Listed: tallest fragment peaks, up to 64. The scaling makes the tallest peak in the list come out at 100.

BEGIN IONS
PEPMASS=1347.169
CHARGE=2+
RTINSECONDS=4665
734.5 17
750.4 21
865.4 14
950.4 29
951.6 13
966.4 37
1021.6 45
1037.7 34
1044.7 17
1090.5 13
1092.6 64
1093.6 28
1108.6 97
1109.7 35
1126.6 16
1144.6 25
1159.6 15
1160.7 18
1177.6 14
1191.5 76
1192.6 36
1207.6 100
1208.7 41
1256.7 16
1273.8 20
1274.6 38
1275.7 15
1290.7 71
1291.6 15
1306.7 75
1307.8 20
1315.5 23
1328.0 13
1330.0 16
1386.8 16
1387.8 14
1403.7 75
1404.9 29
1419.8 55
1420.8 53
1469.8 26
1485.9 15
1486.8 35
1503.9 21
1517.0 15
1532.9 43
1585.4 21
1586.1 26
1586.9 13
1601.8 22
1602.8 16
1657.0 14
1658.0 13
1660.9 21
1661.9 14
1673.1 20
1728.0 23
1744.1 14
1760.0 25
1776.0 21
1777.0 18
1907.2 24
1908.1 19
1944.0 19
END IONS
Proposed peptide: NMITGAAQMDGAILVVAATDGVM(ox)AQTK (0.99)
PTMs: oxidation on M23; Elemental formula: C112H193N31O39S3; Matched intensity: 53%; Order taken from the database: N1-Q8, G21-K27
What each peak is: y7 750.4; y8 865.4; y9 966.4; y10 1037.7; b11 1090.5; y11 1108.6; y11 isotope 1109.7; b12-NH3 1144.6; y12 1207.6; y12 isotope 1208.7; b13-H2O 1256.7; b13 1274.6; b13 isotope 1275.7; y13 1306.7; y13 isotope 1307.8; b14 1387.8; y14 1419.8; y14 isotope 1420.8; b15-NH3 1469.8; b15 1486.8; y15 1532.9; b17 1657.0; b17 isotope 1658.0; y17 1660.9; y17 isotope 1661.9; b18 1728.0; y18 1776.0; y18 isotope 1777.0; y19 1907.2; y19 isotope 1908.1; b20 1944.0

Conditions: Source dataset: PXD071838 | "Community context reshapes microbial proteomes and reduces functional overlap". Seven gut bacterial species were grown in YCFA medium with wheat straw fiber or fructose as single cultures, pairwise cultures and four-member consortia to test how community partners reshape each species' proteome. Cell pellets and culture supernatants were profiled by GeLC-MS/MS or fractionated shotgun proteomics. Cleavage enzyme: trypsin. Fragmentation technique: CID. Fragments were measured at unit resolution, so match them within 0.5 m/z.